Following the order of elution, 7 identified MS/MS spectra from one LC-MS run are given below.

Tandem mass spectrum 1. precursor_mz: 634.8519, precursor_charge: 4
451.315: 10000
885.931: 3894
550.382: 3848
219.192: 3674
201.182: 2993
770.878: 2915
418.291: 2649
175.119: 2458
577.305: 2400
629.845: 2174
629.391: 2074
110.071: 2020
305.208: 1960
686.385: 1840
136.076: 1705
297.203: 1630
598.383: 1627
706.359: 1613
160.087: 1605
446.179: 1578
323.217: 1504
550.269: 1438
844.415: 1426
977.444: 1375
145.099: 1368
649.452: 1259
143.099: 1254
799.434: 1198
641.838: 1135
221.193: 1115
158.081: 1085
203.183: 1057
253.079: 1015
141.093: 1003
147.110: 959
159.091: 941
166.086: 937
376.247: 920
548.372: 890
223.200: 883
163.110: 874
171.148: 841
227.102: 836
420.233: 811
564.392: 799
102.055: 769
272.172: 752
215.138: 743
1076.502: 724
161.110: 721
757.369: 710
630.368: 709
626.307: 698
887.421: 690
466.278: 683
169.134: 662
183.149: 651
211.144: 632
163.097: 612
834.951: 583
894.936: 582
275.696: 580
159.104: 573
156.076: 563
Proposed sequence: [+304.2054]-AAQQAIEHEEEFTVVVK[+304.2054]
Probability: 99%
Not ruled out: none
Chemical formula: C99[13C]14H182N28[15N]2O35
Monoisotopic mass: 2535.3794 Da
Protein: I/LWEQ domain-containing protein (C7M84_017129, A0A423SL96)
Taxon: Penaeus vannamei
Observed mass: 2535.378 Da
Fragment assignments:
451.315: 10000 [y1]
885.931: 3894 [b13-H2O²⁺]
550.382: 3848 [y2]
219.192: 3674 [unassigned]
201.182: 2993 [unassigned]
770.878: 2915 [b11²⁺]
418.291: 2649 [unassigned]
175.119: 2458 [unassigned]
577.305: 2400 [b8²⁺]
629.845: 2174 [unassigned]
629.391: 2074 [unassigned]
110.071: 2020 [Imm-H]
305.208: 1960 [unassigned]
686.385: 1840 [b4-NH3]
136.076: 1705 [unassigned]
297.203: 1630 [unassigned]
598.383: 1627 [unassigned]
706.359: 1613 [b10²⁺]
160.087: 1605 [unassigned]
446.179: 1578 [unassigned]
323.217: 1504 [unassigned]
550.269: 1438 [unassigned]
844.415: 1426 [b12²⁺]
977.444: 1375 [unassigned]
145.099: 1368 [unassigned]
649.452: 1259 [y3]
143.099: 1254 [unassigned]
799.434: 1198 [unassigned]
641.838: 1135 [b9²⁺]
221.193: 1115 [unassigned]
158.081: 1085 [unassigned]
203.183: 1057 [unassigned]
253.079: 1015 [unassigned]
141.093: 1003 [unassigned]
147.110: 959 [unassigned]
159.091: 941 [unassigned]
166.086: 937 [unassigned]
376.247: 920 [b1]
548.372: 890 [unassigned]
223.200: 883 [unassigned]
163.110: 874 [unassigned]
171.148: 841 [unassigned]
227.102: 836 [unassigned]
420.233: 811 [unassigned]
564.392: 799 [unassigned]
102.055: 769 [Imm-E]
272.172: 752 [unassigned]
215.138: 743 [unassigned]
1076.502: 724 [unassigned]
161.110: 721 [unassigned]
757.369: 710 [unassigned]
630.368: 709 [unassigned]
626.307: 698 [unassigned]
887.421: 690 [unassigned]
466.278: 683 [unassigned]
169.134: 662 [unassigned]
183.149: 651 [unassigned]
211.144: 632 [unassigned]
163.097: 612 [unassigned]
834.951: 583 [unassigned]
894.936: 582 [b13²⁺]
275.696: 580 [y2²⁺]
159.104: 573 [unassigned]
156.076: 563 [unassigned]

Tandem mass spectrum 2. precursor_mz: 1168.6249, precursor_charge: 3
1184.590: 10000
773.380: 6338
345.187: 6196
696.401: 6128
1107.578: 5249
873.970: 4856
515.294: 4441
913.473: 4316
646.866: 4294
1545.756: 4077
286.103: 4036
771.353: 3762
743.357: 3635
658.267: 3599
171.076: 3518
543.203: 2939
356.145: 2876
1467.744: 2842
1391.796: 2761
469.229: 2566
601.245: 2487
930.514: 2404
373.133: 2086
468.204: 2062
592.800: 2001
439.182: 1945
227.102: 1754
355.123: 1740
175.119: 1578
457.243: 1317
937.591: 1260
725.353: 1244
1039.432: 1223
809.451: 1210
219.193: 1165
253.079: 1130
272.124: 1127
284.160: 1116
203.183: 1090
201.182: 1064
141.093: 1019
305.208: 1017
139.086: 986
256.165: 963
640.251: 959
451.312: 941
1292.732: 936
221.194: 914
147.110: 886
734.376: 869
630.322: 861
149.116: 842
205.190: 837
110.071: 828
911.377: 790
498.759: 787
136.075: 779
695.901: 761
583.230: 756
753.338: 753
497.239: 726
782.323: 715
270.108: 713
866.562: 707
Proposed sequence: [+304.2054]-K[+304.2054]EAPEEVPEELVPPEDPSTTLAFTNR
Probability: 90%
Not ruled out: none
Chemical formula: C141[13C]14H247N37[15N]2O52
Monoisotopic mass: 3502.8293 Da
Protein: phospholipase D (C7M84_008512, A0A3R7PIK3)
Taxon: Penaeus vannamei
Observed mass: 3502.853 Da
Fragment assignments:
1184.590: 10000 [unassigned]
773.380: 6338 [y14²⁺]
345.187: 6196 [unassigned]
696.401: 6128 [b7²⁺]
1107.578: 5249 [y10]
873.970: 4856 [b10²⁺]
515.294: 4441 [unassigned]
913.473: 4316 [unassigned]
646.866: 4294 [b6²⁺]
1545.756: 4077 [y14]
286.103: 4036 [unassigned]
771.353: 3762 [unassigned]
743.357: 3635 [unassigned]
658.267: 3599 [unassigned]
171.076: 3518 [unassigned]
543.203: 2939 [unassigned]
356.145: 2876 [int PEE]
1467.744: 2842 [unassigned]
1391.796: 2761 [b7]
469.229: 2566 [int PEEL]
601.245: 2487 [unassigned]
930.514: 2404 [b11²⁺]
373.133: 2086 [unassigned]
468.204: 2062 [unassigned]
592.800: 2001 [unassigned]
439.182: 1945 [int PPED]
227.102: 1754 [unassigned]
355.123: 1740 [unassigned]
175.119: 1578 [y1]
457.243: 1317 [unassigned]
937.591: 1260 [b3]
725.353: 1244 [unassigned]
1039.432: 1223 [unassigned]
809.451: 1210 [b9²⁺]
219.193: 1165 [unassigned]
253.079: 1130 [unassigned]
272.124: 1127 [unassigned]
284.160: 1116 [unassigned]
203.183: 1090 [unassigned]
201.182: 1064 [unassigned]
141.093: 1019 [unassigned]
305.208: 1017 [unassigned]
139.086: 986 [unassigned]
256.165: 963 [unassigned]
640.251: 959 [unassigned]
451.312: 941 [unassigned]
1292.732: 936 [b6]
221.194: 914 [unassigned]
147.110: 886 [unassigned]
734.376: 869 [unassigned]
630.322: 861 [unassigned]
149.116: 842 [unassigned]
205.190: 837 [unassigned]
110.071: 828 [unassigned]
911.377: 790 [unassigned]
498.759: 787 [unassigned]
136.075: 779 [unassigned]
695.901: 761 [unassigned]
583.230: 756 [unassigned]
753.338: 753 [unassigned]
497.239: 726 [unassigned]
782.323: 715 [unassigned]
270.108: 713 [unassigned]
866.562: 707 [b2]

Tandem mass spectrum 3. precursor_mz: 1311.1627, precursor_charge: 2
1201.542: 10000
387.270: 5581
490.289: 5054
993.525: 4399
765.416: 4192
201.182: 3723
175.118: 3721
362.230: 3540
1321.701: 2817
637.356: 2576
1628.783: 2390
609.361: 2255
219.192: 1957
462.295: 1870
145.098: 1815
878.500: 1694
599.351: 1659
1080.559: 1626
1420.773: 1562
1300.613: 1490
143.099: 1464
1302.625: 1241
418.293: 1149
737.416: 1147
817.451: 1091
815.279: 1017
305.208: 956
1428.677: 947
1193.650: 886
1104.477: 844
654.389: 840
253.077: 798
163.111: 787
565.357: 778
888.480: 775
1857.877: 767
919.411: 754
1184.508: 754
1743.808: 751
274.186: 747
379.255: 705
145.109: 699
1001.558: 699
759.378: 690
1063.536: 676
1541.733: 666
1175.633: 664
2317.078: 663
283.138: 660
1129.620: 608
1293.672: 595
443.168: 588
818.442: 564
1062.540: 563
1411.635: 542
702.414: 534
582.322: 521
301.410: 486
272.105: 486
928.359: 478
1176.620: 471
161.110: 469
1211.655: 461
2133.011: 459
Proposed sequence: [+304.2054]-GQFQLDSLQVPGQC[+57.0215]C[+57.0215]PDIVR
Probability: 99%
Not ruled out: none
Chemical formula: C105[13C]7H181N32[15N]O35S2
Monoisotopic mass: 2620.3044 Da
Protein: Putative hemocytin (C7M84_019118, A0A3R7P7D5)
Taxon: Penaeus vannamei
Observed mass: 2620.311 Da
Fragment assignments:
1201.542: 10000 [y10]
387.270: 5581 [y3]
490.289: 5054 [b2]
993.525: 4399 [b6]
765.416: 4192 [b4]
201.182: 3723 [unassigned]
175.118: 3721 [y1]
362.230: 3540 [b1]
1321.701: 2817 [b9]
637.356: 2576 [b3]
1628.783: 2390 [y14]
609.361: 2255 [a3]
219.192: 1957 [unassigned]
462.295: 1870 [a2]
145.098: 1815 [unassigned]
878.500: 1694 [b5]
599.351: 1659 [y5]
1080.559: 1626 [b7]
1420.773: 1562 [b10]
1300.613: 1490 [y11]
143.099: 1464 [unassigned]
1302.625: 1241 [prec-NH3²⁺]
418.293: 1149 [unassigned]
737.416: 1147 [unassigned]
817.451: 1091 [unassigned]
815.279: 1017 [unassigned]
305.208: 956 [unassigned]
1428.677: 947 [y12]
1193.650: 886 [b8]
1104.477: 844 [y9]
654.389: 840 [unassigned]
253.077: 798 [unassigned]
163.111: 787 [unassigned]
565.357: 778 [unassigned]
888.480: 775 [unassigned]
1857.877: 767 [unassigned]
919.411: 754 [y7]
1184.508: 754 [y10-NH3]
1743.808: 751 [y15]
274.186: 747 [y2]
379.255: 705 [unassigned]
145.109: 699 [unassigned]
1001.558: 699 [unassigned]
759.378: 690 [y6]
1063.536: 676 [b7-NH3]
1541.733: 666 [y13]
1175.633: 664 [b8-H2O]
2317.078: 663 [unassigned]
283.138: 660 [int PGQ]
1129.620: 608 [unassigned]
1293.672: 595 [unassigned]
443.168: 588 [int PGQC[+57.0215]]
818.442: 564 [unassigned]
1062.540: 563 [b7-H2O]
1411.635: 542 [y12-NH3]
702.414: 534 [unassigned]
582.322: 521 [y5-NH3]
301.410: 486 [unassigned]
272.105: 486 [unassigned]
928.359: 478 [unassigned]
1176.620: 471 [b8-NH3]
161.110: 469 [unassigned]
1211.655: 461 [unassigned]
2133.011: 459 [unassigned]

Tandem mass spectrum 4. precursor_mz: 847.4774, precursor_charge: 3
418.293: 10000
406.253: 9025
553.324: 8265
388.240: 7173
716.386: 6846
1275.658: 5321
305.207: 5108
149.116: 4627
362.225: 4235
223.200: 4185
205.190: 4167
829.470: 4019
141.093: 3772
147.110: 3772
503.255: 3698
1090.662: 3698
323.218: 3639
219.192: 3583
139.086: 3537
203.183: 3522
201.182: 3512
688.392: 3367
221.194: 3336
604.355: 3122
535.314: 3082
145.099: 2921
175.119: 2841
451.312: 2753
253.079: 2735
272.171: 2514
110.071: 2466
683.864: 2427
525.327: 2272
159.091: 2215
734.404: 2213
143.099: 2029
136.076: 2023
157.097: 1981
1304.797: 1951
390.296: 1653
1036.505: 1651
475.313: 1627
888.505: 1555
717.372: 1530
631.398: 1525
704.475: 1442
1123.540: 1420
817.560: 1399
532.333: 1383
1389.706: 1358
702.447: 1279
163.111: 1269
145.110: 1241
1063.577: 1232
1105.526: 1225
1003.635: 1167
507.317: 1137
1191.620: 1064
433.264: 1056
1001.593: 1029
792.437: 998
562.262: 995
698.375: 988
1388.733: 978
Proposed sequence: [+304.2054]-GLESTEDSITISWIK[+304.2054]PR
Probability: 90%
Not ruled out: none
Chemical formula: C99[13C]14H186N28[15N]2O35
Monoisotopic mass: 2539.4107 Da
Protein: Projectin (C7M84_009914, A0A423T5F8)
Taxon: Penaeus vannamei
Observed mass: 2539.410 Da
Fragment assignments:
418.293: 10000 [unassigned]
406.253: 9025 [unassigned]
553.324: 8265 [unassigned]
388.240: 7173 [unassigned]
716.386: 6846 [unassigned]
1275.658: 5321 [unassigned]
305.207: 5108 [unassigned]
149.116: 4627 [unassigned]
362.225: 4235 [unassigned]
223.200: 4185 [unassigned]
205.190: 4167 [unassigned]
829.470: 4019 [unassigned]
141.093: 3772 [unassigned]
147.110: 3772 [unassigned]
503.255: 3698 [unassigned]
1090.662: 3698 [y6]
323.218: 3639 [unassigned]
219.192: 3583 [unassigned]
139.086: 3537 [unassigned]
203.183: 3522 [unassigned]
201.182: 3512 [unassigned]
688.392: 3367 [unassigned]
221.194: 3336 [unassigned]
604.355: 3122 [b3]
535.314: 3082 [unassigned]
145.099: 2921 [unassigned]
175.119: 2841 [y1]
451.312: 2753 [unassigned]
253.079: 2735 [unassigned]
272.171: 2514 [y2]
110.071: 2466 [unassigned]
683.864: 2427 [unassigned]
525.327: 2272 [unassigned]
159.091: 2215 [Imm-W]
734.404: 2213 [unassigned]
143.099: 2029 [unassigned]
136.076: 2023 [unassigned]
157.097: 1981 [unassigned]
1304.797: 1951 [y8]
390.296: 1653 [unassigned]
1036.505: 1651 [b7]
475.313: 1627 [b2]
888.505: 1555 [unassigned]
717.372: 1530 [unassigned]
631.398: 1525 [unassigned]
704.475: 1442 [y3]
1123.540: 1420 [b8]
817.560: 1399 [y4]
532.333: 1383 [unassigned]
1389.706: 1358 [unassigned]
702.447: 1279 [unassigned]
163.111: 1269 [unassigned]
145.110: 1241 [unassigned]
1063.577: 1232 [unassigned]
1105.526: 1225 [b8-H2O]
1003.635: 1167 [y5]
507.317: 1137 [unassigned]
1191.620: 1064 [unassigned]
433.264: 1056 [unassigned]
1001.593: 1029 [unassigned]
792.437: 998 [b5]
562.262: 995 [unassigned]
698.375: 988 [unassigned]
1388.733: 978 [unassigned]

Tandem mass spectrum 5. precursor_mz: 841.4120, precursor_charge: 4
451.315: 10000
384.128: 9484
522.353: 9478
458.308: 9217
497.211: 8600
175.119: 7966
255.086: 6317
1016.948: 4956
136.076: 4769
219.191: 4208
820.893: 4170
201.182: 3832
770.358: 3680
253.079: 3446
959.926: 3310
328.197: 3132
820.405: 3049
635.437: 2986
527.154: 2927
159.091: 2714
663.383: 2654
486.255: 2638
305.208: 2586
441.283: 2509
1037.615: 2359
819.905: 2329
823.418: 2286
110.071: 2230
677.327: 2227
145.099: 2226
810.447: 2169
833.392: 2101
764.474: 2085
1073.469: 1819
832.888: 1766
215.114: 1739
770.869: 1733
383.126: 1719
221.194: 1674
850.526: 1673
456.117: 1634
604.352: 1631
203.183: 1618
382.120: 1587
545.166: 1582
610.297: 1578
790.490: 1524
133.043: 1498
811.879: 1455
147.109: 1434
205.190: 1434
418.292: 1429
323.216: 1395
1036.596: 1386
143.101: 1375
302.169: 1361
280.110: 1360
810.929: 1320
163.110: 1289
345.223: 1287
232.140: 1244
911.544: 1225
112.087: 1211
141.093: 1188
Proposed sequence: [+304.2054]-NYRPVC[+57.0215]GSDGETYNNIC[+57.0215]FFEIAK[+304.2054]
Probability: 90%
Not ruled out: none
Chemical formula: C134[13C]14H224N38[15N]2O45S2
Monoisotopic mass: 3361.6321 Da
Protein: Kazal-type proteinase inhibitor (Q673H2)
Taxon: Penaeus vannamei
Observed mass: 3361.619 Da
Fragment assignments:
451.315: 10000 [y1]
384.128: 9484 [unassigned]
522.353: 9478 [y2]
458.308: 9217 [unassigned]
497.211: 8600 [unassigned]
175.119: 7966 [unassigned]
255.086: 6317 [unassigned]
1016.948: 4956 [unassigned]
136.076: 4769 [Imm-Y]
219.191: 4208 [unassigned]
820.893: 4170 [b12²⁺]
201.182: 3832 [unassigned]
770.358: 3680 [b11²⁺]
253.079: 3446 [unassigned]
959.926: 3310 [unassigned]
328.197: 3132 [unassigned]
820.405: 3049 [unassigned]
635.437: 2986 [y3]
527.154: 2927 [unassigned]
159.091: 2714 [unassigned]
663.383: 2654 [unassigned]
486.255: 2638 [unassigned]
305.208: 2586 [unassigned]
441.283: 2509 [unassigned]
1037.615: 2359 [unassigned]
819.905: 2329 [unassigned]
823.418: 2286 [unassigned]
110.071: 2230 [unassigned]
677.327: 2227 [b9²⁺]
145.099: 2226 [unassigned]
810.447: 2169 [unassigned]
833.392: 2101 [unassigned]
764.474: 2085 [y4]
1073.469: 1819 [unassigned]
832.888: 1766 [unassigned]
215.114: 1739 [unassigned]
770.869: 1733 [unassigned]
383.126: 1719 [unassigned]
221.194: 1674 [unassigned]
850.526: 1673 [unassigned]
456.117: 1634 [unassigned]
604.352: 1631 [unassigned]
203.183: 1618 [unassigned]
382.120: 1587 [unassigned]
545.166: 1582 [unassigned]
610.297: 1578 [unassigned]
790.490: 1524 [unassigned]
133.043: 1498 [Imm-C(cam)]
811.879: 1455 [b12-H2O²⁺]
147.109: 1434 [unassigned]
205.190: 1434 [unassigned]
418.292: 1429 [unassigned]
323.216: 1395 [unassigned]
1036.596: 1386 [unassigned]
143.101: 1375 [unassigned]
302.169: 1361 [unassigned]
280.110: 1360 [unassigned]
810.929: 1320 [unassigned]
163.110: 1289 [unassigned]
345.223: 1287 [unassigned]
232.140: 1244 [unassigned]
911.544: 1225 [y5]
112.087: 1211 [Imm-R-NH3]
141.093: 1188 [unassigned]

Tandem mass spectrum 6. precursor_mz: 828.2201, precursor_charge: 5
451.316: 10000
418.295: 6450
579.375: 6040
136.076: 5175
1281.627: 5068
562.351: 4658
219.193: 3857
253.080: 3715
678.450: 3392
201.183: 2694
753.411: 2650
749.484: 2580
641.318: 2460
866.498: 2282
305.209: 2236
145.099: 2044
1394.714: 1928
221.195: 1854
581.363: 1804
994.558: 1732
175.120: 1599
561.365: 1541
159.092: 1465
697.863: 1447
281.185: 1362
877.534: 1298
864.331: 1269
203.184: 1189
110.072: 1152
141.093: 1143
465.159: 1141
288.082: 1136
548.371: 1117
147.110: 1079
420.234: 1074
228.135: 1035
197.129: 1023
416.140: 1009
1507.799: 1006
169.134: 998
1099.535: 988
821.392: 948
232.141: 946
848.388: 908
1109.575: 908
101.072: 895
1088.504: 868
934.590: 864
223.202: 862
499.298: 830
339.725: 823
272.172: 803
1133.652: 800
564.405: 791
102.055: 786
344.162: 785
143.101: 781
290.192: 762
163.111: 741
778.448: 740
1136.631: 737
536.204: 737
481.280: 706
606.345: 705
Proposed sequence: [+304.2054]-IYGDIQDGDLLATANSFDPVGNLGSYSDGGAAVQK[+304.2054]
Probability: 90%
Not ruled out: none
Chemical formula: C167[13C]14H282N46[15N]2O62
Monoisotopic mass: 4136.0800 Da
Observed mass: 4136.064 Da
Fragment assignments:
451.316: 10000 [y1]
418.295: 6450 [b1]
579.375: 6040 [y2]
136.076: 5175 [Imm-Y]
1281.627: 5068 [b9]
562.351: 4658 [y2-NH3]
219.193: 3857 [unassigned]
253.080: 3715 [unassigned]
678.450: 3392 [y3]
201.183: 2694 [unassigned]
753.411: 2650 [b4]
749.484: 2580 [y4]
641.318: 2460 [unassigned]
866.498: 2282 [b5]
305.209: 2236 [unassigned]
145.099: 2044 [unassigned]
1394.714: 1928 [b10]
221.195: 1854 [unassigned]
581.363: 1804 [b2]
994.558: 1732 [b6]
175.120: 1599 [unassigned]
561.365: 1541 [y2-H2O]
159.092: 1465 [unassigned]
697.863: 1447 [unassigned]
281.185: 1362 [unassigned]
877.534: 1298 [y6]
864.331: 1269 [unassigned]
203.184: 1189 [unassigned]
110.072: 1152 [unassigned]
141.093: 1143 [unassigned]
465.159: 1141 [unassigned]
288.082: 1136 [int DGD]
548.371: 1117 [unassigned]
147.110: 1079 [unassigned]
420.234: 1074 [unassigned]
228.135: 1035 [int NL]
197.129: 1023 [int PV]
416.140: 1009 [int QDGD]
1507.799: 1006 [b11]
169.134: 998 [int PV-CO]
1099.535: 988 [unassigned]
821.392: 948 [unassigned]
232.141: 946 [unassigned]
848.388: 908 [unassigned]
1109.575: 908 [b7]
101.072: 895 [Imm-Q]
1088.504: 868 [unassigned]
934.590: 864 [unassigned]
223.202: 862 [unassigned]
499.298: 830 [unassigned]
339.725: 823 [y3²⁺]
272.172: 803 [unassigned]
1133.652: 800 [unassigned]
564.405: 791 [unassigned]
102.055: 786 [unassigned]
344.162: 785 [unassigned]
143.101: 781 [unassigned]
290.192: 762 [y2²⁺]
163.111: 741 [unassigned]
778.448: 740 [unassigned]
1136.631: 737 [y9]
536.204: 737 [unassigned]
481.280: 706 [int PVGNL]
606.345: 705 [unassigned]

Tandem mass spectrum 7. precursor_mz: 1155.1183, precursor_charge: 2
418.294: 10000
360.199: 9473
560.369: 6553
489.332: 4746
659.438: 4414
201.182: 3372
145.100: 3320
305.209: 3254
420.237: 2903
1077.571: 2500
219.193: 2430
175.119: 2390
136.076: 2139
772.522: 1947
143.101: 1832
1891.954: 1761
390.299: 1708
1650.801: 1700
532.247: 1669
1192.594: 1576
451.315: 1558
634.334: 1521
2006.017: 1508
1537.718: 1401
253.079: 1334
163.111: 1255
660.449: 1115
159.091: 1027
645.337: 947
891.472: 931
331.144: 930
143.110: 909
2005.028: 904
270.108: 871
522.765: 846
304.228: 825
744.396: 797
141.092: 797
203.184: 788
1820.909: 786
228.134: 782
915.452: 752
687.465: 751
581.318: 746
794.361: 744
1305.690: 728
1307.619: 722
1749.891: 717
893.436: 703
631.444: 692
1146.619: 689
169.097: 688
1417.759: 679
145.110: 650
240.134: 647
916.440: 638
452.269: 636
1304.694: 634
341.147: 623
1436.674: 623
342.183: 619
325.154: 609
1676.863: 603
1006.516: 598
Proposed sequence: [+304.2054]-IAAVLTEDDSVFVIGDGQR
Probability: 99%
Not ruled out: none
Chemical formula: C94[13C]7H165N26[15N]O34
Monoisotopic mass: 2308.2217 Da
Protein: Putative receptor-type tyrosine-protein phosphatase S-like (C7M84_012136, A0A423SZL7)
Taxon: Penaeus vannamei
Observed mass: 2308.222 Da
Fragment assignments:
418.294: 10000 [b1]
360.199: 9473 [y3]
560.369: 6553 [b3]
489.332: 4746 [b2]
659.438: 4414 [b4]
201.182: 3372 [unassigned]
145.100: 3320 [unassigned]
305.209: 3254 [unassigned]
420.237: 2903 [unassigned]
1077.571: 2500 [y10]
219.193: 2430 [unassigned]
175.119: 2390 [y1]
136.076: 2139 [unassigned]
772.522: 1947 [b5]
143.101: 1832 [unassigned]
1891.954: 1761 [y18]
390.299: 1708 [a1]
1650.801: 1700 [y15]
532.247: 1669 [y5]
1192.594: 1576 [y11]
451.315: 1558 [unassigned]
634.334: 1521 [unassigned]
2006.017: 1508 [unassigned]
1537.718: 1401 [y14]
253.079: 1334 [unassigned]
163.111: 1255 [unassigned]
660.449: 1115 [unassigned]
159.091: 1027 [unassigned]
645.337: 947 [y6]
891.472: 931 [y8]
331.144: 930 [unassigned]
143.110: 909 [unassigned]
2005.028: 904 [unassigned]
270.108: 871 [unassigned]
522.765: 846 [unassigned]
304.228: 825 [unassigned]
744.396: 797 [y7]
141.092: 797 [unassigned]
203.184: 788 [unassigned]
1820.909: 786 [y17]
228.134: 782 [unassigned]
915.452: 752 [unassigned]
687.465: 751 [unassigned]
581.318: 746 [unassigned]
794.361: 744 [unassigned]
1305.690: 728 [unassigned]
1307.619: 722 [y12]
1749.891: 717 [y16]
893.436: 703 [unassigned]
631.444: 692 [a4]
1146.619: 689 [prec-NH3²⁺]
169.097: 688 [unassigned]
1417.759: 679 [unassigned]
145.110: 650 [unassigned]
240.134: 647 [unassigned]
916.440: 638 [unassigned]
452.269: 636 [unassigned]
1304.694: 634 [unassigned]
341.147: 623 [unassigned]
1436.674: 623 [y13]
342.183: 619 [unassigned]
325.154: 609 [unassigned]
1676.863: 603 [unassigned]
1006.516: 598 [unassigned]

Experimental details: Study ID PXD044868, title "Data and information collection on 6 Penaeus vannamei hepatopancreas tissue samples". Biological source: Penaeus vannamei. Recorded for this sample: material: hepatopancreas; treatment: white spot syndrome virus infection; time: 12 h post infection. Protein cleavage by trypsin. The instrument was Q Exactive HF.